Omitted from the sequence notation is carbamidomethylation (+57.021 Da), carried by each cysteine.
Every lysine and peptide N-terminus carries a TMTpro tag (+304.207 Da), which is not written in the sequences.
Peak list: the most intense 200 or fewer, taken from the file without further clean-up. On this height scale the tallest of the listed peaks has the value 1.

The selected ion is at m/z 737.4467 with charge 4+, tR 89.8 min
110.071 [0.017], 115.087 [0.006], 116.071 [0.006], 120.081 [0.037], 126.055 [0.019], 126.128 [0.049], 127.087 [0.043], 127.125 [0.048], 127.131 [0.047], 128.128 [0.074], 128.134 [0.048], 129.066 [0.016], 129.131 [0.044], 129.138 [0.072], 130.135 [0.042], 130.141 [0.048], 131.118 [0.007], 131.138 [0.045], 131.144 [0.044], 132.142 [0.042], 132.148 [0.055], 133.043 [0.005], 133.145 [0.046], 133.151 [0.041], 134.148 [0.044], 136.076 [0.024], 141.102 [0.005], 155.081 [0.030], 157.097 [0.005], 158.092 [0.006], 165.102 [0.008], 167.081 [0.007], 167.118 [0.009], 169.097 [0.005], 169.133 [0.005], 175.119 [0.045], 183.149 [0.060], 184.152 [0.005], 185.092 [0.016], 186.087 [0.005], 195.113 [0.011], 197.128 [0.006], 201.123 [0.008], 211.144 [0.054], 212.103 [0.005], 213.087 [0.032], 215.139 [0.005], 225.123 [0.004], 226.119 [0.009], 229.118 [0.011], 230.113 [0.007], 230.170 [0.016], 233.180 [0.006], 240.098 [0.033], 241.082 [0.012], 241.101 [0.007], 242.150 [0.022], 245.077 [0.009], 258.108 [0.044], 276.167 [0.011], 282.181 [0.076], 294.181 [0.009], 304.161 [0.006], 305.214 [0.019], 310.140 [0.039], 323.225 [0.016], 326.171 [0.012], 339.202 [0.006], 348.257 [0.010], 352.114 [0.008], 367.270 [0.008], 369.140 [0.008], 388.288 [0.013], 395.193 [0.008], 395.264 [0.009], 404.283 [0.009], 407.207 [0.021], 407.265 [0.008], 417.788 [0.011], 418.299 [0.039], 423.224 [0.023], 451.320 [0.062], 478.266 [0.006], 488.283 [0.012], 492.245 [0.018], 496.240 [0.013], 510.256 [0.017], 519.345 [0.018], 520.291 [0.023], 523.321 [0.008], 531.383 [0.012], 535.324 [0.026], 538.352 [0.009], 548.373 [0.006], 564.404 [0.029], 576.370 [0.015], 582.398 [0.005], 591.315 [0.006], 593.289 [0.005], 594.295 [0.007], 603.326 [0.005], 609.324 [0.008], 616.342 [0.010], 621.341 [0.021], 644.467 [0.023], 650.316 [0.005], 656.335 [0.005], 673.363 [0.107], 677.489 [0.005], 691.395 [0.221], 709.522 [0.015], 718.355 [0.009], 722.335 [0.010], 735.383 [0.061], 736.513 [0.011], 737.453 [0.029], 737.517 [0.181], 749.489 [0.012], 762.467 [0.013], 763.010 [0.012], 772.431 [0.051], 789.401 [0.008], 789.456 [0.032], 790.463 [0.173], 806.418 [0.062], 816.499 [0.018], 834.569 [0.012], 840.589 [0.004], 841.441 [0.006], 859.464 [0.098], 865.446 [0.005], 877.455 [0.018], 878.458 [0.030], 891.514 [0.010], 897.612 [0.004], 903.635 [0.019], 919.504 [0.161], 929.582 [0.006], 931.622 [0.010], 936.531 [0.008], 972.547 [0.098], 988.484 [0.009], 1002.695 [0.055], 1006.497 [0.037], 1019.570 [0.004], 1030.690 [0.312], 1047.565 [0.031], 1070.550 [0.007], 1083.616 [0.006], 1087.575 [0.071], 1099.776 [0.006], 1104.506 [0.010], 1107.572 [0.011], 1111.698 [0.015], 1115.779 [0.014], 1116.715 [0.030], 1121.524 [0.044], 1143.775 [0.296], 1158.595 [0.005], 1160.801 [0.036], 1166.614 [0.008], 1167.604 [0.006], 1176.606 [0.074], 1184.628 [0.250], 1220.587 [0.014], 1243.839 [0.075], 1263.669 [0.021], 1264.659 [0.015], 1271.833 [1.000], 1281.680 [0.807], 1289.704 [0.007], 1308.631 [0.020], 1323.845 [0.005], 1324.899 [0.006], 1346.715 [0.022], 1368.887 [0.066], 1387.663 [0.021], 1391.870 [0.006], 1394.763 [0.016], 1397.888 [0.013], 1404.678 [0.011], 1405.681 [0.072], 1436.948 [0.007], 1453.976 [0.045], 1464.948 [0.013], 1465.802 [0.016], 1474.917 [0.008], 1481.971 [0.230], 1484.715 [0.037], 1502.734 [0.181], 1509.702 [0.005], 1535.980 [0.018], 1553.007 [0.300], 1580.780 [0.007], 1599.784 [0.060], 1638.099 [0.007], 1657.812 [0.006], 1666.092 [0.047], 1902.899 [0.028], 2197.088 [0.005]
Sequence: KPPVLQPLALPPDLSVGQALER [confident]
Modifications: only the fixed ones
Calculated monoisotopic mass: 2945.7563 Da
Backbone bonds with an ion: 19 of 21
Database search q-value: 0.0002
Source protein: Phosphoribosylformylglycinamidine synthase (Pfas, D4AB17)
Position in protein: 645-666
Precursor neutral mass: 2945.758 Da
Order not fixed by the main ion series: K1-P2, A19-L20
Explained peaks: 126.128 [reporter] | 127.125 [reporter] | 127.131 [reporter] | 128.128 [reporter] | 128.134 [reporter] | 129.131 [reporter] | 129.138 [reporter] | 130.135 [reporter] | 130.141 [reporter] | 131.138 [reporter] | 131.144 [reporter] | 132.142 [reporter] | 132.148 [reporter] | 133.145 [reporter] | 133.151 [reporter] | 134.148 [reporter] | 157.097 [internal VG] | 158.092 [y_1-NH3] | 167.118 [internal PP-CO] | 169.133 [internal PV-CO] | 175.119 [y_1] | 183.149 [internal PL-CO] | 184.152 [internal PL-CO iso1] | 185.092 [internal PD-CO] | 186.087 [internal GQ] | 195.113 [internal PP] | 197.128 [internal PV] | 201.123 [internal LS] | 211.144 [internal PL] | 213.087 [internal PD] | 226.119 [internal QP] | 229.118 [internal DL] | 242.150 [internal LQ] | 282.181 [internal PLA] | 294.181 [internal PPV] | 304.161 [y_2] | 305.214 [cleaved tag] | 310.140 [internal PPD] | 326.171 [internal PDL] | 339.202 [internal LQP] | 395.264 [internal PLAL] | 407.265 [internal PPVL] | 417.788 [b_2(2+)] | 423.224 [internal LPPD] | 478.266 [y_9-NH3(2+)] | 488.283 [y_4] | 510.256 [internal PPDLS] | 535.324 [internal PPVLQ] | 609.324 [internal PPDLSV] | 616.342 [y_5] | 656.335 [y_6-NH3] | 673.363 [y_6] | 709.522 [a_1] | 772.431 [y_7] | 834.569 [b_2] | 859.464 [y_8] | 903.635 [a_3] | 931.622 [b_3] | 972.547 [y_9] | 1002.695 [a_4] | 1030.690 [b_4] | 1070.550 [y_10-NH3] | 1087.575 [y_10] | 1115.779 [a_5] | 1143.775 [b_5] | 1166.614 [y_11-H2O] | 1184.628 [y_11] | 1243.839 [a_6] | 1263.669 [y_12-H2O] | 1271.833 [b_6] | 1281.680 [y_12] | 1368.887 [b_7] | 1394.763 [y_13] | 1453.976 [a_8] | 1464.948 [b_8-NH3] | 1465.802 [y_14] | 1481.971 [b_8] | 1535.980 [b_9-NH3] | 1553.007 [b_9] | 1638.099 [a_10] | 1666.092 [b_10]
Likely also present: LTGDVEQELGPPPSVDEAANTLMTR/4 at m/z 736.88, with 276.167 [y_2] | 407.207 [y_3] | 519.345 [b_2] | 520.291 [y_4] | 576.370 [b_3] | 621.341 [y_5] | 691.395 [b_4] | 735.383 [y_6] | 790.463 [b_5] | 806.418 [y_7] | 877.455 [y_8] | 919.504 [b_6] | 1006.497 [y_9] | 1047.565 [b_7] | 1121.524 [y_10] | 1176.606 [b_8] | 1220.587 [y_11] | 1346.715 [b_10] | 1404.678 [y_13]

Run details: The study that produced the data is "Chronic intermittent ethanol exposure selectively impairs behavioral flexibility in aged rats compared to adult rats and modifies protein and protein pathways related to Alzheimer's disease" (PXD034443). The origin of the sample is Rattus norvegicus. Conditions of this sample: material: hippocampus; time: young adult (8 weeks old at start); tmt mix: ethanol gavage and water gavage rats; fraction: 16. Cleavage enzyme: trypsin. Source instrument: Q Exactive HF.